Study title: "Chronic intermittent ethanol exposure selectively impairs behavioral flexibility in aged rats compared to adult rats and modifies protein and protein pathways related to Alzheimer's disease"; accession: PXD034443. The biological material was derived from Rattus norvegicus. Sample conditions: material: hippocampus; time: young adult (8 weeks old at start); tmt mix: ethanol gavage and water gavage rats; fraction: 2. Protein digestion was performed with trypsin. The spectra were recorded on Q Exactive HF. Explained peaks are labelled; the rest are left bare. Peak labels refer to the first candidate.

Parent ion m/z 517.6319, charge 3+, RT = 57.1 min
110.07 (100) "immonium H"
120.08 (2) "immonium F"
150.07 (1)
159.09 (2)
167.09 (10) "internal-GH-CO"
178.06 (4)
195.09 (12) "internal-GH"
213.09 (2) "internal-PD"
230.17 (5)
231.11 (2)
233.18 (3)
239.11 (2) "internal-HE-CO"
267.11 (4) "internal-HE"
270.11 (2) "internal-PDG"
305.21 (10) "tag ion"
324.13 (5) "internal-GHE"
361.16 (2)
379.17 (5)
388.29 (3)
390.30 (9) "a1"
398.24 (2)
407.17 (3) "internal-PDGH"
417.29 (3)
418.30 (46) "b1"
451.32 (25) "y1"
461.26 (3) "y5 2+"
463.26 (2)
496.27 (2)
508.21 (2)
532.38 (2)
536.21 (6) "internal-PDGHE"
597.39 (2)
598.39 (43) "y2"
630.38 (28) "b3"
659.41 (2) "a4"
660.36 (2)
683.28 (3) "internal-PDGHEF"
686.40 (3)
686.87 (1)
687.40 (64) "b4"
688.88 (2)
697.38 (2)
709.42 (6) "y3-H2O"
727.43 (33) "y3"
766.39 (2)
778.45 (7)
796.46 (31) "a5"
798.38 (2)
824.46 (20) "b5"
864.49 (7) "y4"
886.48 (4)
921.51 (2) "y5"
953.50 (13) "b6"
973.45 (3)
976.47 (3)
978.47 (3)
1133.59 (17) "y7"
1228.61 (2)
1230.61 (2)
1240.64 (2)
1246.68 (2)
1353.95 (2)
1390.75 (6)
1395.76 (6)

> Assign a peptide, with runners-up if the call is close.
(+304.21)-LPDGHEFK(+304.21)
Confidence in the match: high

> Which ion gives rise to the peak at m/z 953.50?
The peak at m/z 953.50 is the ion b6, which here means the first 6 residues (LPDGHE), charge 1+.

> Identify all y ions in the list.
y1, y2, y3, y4, y5 and y7.